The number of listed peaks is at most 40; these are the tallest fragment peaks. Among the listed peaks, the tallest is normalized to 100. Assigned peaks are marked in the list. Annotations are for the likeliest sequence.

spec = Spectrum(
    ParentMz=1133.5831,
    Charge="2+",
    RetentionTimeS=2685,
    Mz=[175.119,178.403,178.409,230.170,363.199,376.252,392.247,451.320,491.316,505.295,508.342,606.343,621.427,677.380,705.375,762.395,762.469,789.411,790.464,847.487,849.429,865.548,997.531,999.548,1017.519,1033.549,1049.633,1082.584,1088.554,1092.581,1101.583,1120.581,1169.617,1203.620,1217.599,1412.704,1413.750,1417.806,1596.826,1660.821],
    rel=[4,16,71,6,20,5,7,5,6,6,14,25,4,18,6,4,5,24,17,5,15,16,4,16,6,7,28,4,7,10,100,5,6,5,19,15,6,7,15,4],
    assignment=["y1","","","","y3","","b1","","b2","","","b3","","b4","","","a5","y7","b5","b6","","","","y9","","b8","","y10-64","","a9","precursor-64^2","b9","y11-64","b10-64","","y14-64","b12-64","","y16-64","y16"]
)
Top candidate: [TMTpro]-SVDAIGGESM[Oxidation]PIPTIDTSR
Confidence: 99%
Share of listed intensity explained: 57%; Backbone bonds with an ion: 12 of 18; Protein: Poly(A) polymerase gamma (PAPOLG, Q9BWT3); Residues: 684-702; Observed mass: 2265.152 Da

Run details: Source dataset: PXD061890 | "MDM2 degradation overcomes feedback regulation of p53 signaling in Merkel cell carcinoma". Taxon: Homo sapiens. Peptides were generated by digestion with trypsin. Instrument = Orbitrap Fusion Lumos; fragmentation = HCD.